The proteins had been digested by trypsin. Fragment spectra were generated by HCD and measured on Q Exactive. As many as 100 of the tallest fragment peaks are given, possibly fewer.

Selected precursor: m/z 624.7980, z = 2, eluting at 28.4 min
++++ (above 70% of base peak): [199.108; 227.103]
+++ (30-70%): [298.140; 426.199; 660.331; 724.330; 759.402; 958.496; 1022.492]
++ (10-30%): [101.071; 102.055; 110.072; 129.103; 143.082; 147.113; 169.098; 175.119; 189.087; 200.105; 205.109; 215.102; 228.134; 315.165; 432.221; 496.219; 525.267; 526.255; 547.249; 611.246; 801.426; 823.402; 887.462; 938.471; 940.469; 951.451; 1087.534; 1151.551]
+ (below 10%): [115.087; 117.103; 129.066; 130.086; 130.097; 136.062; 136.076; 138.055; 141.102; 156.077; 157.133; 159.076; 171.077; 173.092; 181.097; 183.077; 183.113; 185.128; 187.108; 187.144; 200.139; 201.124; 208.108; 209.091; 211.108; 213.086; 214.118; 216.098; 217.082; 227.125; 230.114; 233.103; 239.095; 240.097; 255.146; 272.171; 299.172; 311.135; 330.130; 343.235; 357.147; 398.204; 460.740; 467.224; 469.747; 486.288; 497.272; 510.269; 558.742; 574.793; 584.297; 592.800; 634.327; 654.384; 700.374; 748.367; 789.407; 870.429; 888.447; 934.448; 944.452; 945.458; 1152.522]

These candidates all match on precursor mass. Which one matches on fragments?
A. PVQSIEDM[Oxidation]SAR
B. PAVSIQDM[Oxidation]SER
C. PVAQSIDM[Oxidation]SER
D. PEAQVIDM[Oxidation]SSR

Answer: D (PEAQVIDM[Oxidation]SSR).

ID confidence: 0.99
Fragment ions:
  175.119 y1
  496.219 y4
  611.246 y5
  724.330 y6
  823.402 y7
  951.451 y8
  1022.492 y9
  227.103 b2
  298.140 b3
  426.199 b4
  525.267 b5
  432.221 y4-CH4SO
  547.249 y5-CH4SO
  660.331 y6-CH4SO
  759.402 y7-CH4SO
  887.462 y8-CH4SO
  467.224 y8-H2O++
  958.496 y9-CH4SO
  1087.534 y10-CH4SO
  209.091 b2-H2O
  199.108 a2
  398.204 a4
  497.272 a5
  592.800 p-CH4SO++
  299.172 int(AQV)
  101.071 imm(Q)
  102.055 imm(E)